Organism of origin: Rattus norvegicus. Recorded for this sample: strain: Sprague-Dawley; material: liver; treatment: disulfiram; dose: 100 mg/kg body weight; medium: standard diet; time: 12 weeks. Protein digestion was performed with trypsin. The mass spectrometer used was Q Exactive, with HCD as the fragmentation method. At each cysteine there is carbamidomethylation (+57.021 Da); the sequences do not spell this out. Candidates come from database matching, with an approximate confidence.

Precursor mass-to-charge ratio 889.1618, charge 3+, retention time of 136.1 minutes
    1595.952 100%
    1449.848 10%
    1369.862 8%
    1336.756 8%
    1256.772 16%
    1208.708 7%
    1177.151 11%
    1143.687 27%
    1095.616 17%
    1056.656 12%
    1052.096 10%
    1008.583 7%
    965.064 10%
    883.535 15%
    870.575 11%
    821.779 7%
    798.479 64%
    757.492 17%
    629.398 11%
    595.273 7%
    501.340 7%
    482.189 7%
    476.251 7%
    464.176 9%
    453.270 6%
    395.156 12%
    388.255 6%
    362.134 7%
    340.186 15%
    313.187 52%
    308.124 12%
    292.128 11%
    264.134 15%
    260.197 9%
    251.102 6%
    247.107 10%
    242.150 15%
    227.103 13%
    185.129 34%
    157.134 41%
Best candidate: ALQYSSSYGIPELLSWLKQLQIK (prob. 0.99)
Chemical formula: C125H197N29O35 | Calculated mass: 2664.4527 Da | Precursor mass error: +4.1 ppm | Intensity explained: 89% | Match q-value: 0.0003 | Order not fixed by the main ion series: A1-L2, G9-I10, P11-E12, I22-K23
Peak annotations:
- a2+, 157.134
- b2+, 185.129
- internal-PE, 227.103
- internal-LQ, 242.150
- internal-YS, 251.102
- y2+, 260.197
- internal-QY-CO, 264.134
- internal-QY, 292.128
- internal-SYG, 308.124
- b3+, 313.187
- internal-IPE, 340.186
- y3+, 388.255
- internal-SSYG, 395.156
- internal-IPEL, 453.270
- b4+, 476.251
- y4+, 501.340
- y5+, 629.398
- y6+, 757.492
- y13++, 798.479
- y7+, 870.575
- y15++, 883.535
- y16++, 965.064
- y17++, 1008.583
- y18++, 1052.096
- y8+, 1056.656
- y19++, 1095.616
- y9+, 1143.687
- y20++, 1177.151
- y10+, 1256.772
- y11+, 1369.862
- y13+, 1595.952